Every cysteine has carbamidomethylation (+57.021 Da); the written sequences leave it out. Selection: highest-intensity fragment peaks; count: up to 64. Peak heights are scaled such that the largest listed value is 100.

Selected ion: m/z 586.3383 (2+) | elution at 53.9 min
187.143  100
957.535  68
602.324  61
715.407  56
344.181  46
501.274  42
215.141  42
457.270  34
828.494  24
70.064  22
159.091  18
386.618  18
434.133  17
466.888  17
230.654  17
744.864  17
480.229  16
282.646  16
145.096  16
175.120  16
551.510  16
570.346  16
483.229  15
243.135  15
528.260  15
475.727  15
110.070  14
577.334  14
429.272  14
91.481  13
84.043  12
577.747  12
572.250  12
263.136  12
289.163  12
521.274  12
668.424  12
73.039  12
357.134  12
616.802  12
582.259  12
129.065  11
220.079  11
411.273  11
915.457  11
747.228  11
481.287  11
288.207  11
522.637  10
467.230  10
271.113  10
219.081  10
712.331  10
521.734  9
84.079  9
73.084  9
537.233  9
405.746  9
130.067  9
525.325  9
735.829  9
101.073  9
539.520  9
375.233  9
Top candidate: TIEILTPTQR (very strong)
Mass error: +1.0 ppm
Share of listed intensity explained: 50%
Cleavages seen: 6 of 9
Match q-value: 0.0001
Protein match: Chlor_Arch_YYY domain-containing protein (HFX_0662, I3R2C6)
Protein positions: 432-441
Stretches of unproven order: T1-I2, P7-Q9
Peak assignments: {"immonium P": 70.064, "y1": 175.120, "a2": 187.143, "b2": 215.141, "int. IE": 243.135, "b3": 344.181, "y7-H2O++": 405.746, "a4": 429.272, "b4": 457.270, "y4": 501.274, "b5": 570.346, "parent-H2O++": 577.334, "y5": 602.324, "y6": 715.407, "y7": 828.494, "y8": 957.535}

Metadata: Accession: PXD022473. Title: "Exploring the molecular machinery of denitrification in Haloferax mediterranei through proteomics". The sample material stems from Haloferax mediterranei ATCC 33500. The enzyme used for digestion was trypsin. Fragmentation type: CID.